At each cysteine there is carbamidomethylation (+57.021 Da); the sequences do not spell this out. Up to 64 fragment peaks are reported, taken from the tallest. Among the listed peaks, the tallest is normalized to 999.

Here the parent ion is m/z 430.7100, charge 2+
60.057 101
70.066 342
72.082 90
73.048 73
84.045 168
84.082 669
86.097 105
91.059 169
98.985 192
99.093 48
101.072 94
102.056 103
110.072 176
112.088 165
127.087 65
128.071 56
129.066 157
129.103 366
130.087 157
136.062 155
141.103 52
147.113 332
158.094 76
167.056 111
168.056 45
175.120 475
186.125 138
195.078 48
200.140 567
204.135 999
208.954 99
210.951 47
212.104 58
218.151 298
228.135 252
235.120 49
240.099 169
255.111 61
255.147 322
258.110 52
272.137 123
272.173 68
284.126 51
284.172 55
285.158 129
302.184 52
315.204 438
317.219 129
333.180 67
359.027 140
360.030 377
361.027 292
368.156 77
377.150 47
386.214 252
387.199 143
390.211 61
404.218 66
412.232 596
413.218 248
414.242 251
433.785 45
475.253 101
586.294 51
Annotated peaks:
147.113,y1
218.151,y2
333.180,y3
404.218,y4
475.253,y5
258.110,b2
129.103,y1-H2O
130.087,y1-NH3
200.140,y2-H2O
586.294,y6-NH3
240.099,b2-H2O
368.156,b3-H2O
102.056,a1
84.045,Imm-E-H2O
84.082,Imm-K-NH3
101.072,Imm-Q
Likeliest peptide: EQQAADAK 0.90
Mods: none; Theoretical neutral mass: 859.4036 Da; Intensity explained: 29%; Bond coverage: 6 of 7; Source protein: ADP-ribosylation factor GTPase-activating protein 2 (ARFGAP2, Q8N6H7); Observed mass: 859.405 Da; Stretches of unproven order: E1-Q2

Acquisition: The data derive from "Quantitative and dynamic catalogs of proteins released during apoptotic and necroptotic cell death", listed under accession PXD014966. Biological source: Homo sapiens. Sample conditions: time: 7 h; method: label-free. The protease here was trypsin. The method of fragmentation was HCD.